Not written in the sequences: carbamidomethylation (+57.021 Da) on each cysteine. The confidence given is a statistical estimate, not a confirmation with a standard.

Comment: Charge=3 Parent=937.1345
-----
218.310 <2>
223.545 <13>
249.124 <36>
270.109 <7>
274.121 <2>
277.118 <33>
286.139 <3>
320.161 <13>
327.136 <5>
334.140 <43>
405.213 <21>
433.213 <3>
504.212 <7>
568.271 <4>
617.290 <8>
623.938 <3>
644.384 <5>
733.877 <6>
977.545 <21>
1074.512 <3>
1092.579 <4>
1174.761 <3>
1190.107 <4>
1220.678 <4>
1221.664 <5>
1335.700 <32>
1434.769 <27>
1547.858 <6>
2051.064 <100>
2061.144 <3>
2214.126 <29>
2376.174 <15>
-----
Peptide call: FEGVYYPGDYALVDKDGYLWLLGR (confident)
Elemental formula: C135H189N29O37
Error: +0.6 ppm
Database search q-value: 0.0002
Protein: Acetate--CoA ligase (acsA1, A0A060HI65)
Protein positions: 493-516
Observed mass: 2808.382 Da
Order not shown by the fragments: F1-E2, P7-A11, G17-L19, W20-R24
What each peak is:
- 644.38: y5
- 977.55: y8
- 1092.58: y9
- 1220.68: y10
- 1335.70: y11
- 1434.77: y12
- 1547.86: y13
- 2051.06: y18
- 2214.13: y19
- 277.12: b2
- 334.14: b3
- 433.21: b4
- 1074.51: b19-18^2
- 249.12: a2
- 405.21: a4
- 270.11: int(PGD)
- 286.14: int(EGV)
- 320.16: int(GVY)
- 327.14: int(YY)
- 504.21: int(PGDYA)
- 617.29: int(PGDYAL)

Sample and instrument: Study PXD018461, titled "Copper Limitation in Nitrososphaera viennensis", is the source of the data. organism=Nitrososphaera viennensis EN76. Experimental condition: strain: EN76; material: cells; treatment: copper limitation (TETA chelator); time: 13 days; extract: TRIzol protein extract. Enzyme used for proteolysis: trypsin. Instrument | Q Exactive Plus. Note that fragments of known charge are reported as if singly charged.